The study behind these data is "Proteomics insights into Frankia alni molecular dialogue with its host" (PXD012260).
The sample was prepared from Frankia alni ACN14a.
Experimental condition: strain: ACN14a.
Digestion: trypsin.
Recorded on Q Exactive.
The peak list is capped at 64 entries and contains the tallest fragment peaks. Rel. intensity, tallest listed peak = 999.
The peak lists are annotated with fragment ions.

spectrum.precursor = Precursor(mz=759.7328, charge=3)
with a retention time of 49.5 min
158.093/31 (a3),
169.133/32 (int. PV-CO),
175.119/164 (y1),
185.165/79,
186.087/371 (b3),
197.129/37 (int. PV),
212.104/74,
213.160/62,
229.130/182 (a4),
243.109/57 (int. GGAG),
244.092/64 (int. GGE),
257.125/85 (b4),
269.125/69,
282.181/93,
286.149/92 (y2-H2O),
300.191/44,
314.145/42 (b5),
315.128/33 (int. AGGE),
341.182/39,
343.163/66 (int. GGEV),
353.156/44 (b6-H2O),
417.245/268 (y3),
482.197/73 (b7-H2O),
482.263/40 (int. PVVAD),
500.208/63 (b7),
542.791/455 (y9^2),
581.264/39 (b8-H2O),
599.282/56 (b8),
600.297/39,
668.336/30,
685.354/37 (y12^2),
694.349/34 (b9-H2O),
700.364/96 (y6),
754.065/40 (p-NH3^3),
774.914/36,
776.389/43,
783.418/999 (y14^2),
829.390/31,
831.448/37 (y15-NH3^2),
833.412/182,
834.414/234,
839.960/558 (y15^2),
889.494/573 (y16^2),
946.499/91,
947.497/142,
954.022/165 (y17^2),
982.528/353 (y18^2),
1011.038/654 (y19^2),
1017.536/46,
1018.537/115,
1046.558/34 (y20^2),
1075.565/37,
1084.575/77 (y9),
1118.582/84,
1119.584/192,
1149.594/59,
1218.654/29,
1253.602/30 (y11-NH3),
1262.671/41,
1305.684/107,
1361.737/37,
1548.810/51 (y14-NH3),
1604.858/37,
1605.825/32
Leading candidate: AGGAGGEVLPVVADVREPADLER (prob. 99%)
Elemental formula: C97H161N29O34
Precursor mass error: +0.2 ppm
Cleavages seen: 12 of 22
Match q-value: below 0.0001
Observed mass: 2276.177 Da
Residues whose order the peaks leave open: A1-G3, P10-V11, V12-D14, V15-E17, P18-D20, L21-E22
Apparently also in the isolation window: VLSVTAIGSNLESAR (2+, m/z 758.92): b2 (213.16); b3 (300.19); y7 (776.39); y8 (833.41); y9 (946.50); y10 (1017.54); y11 (1118.58)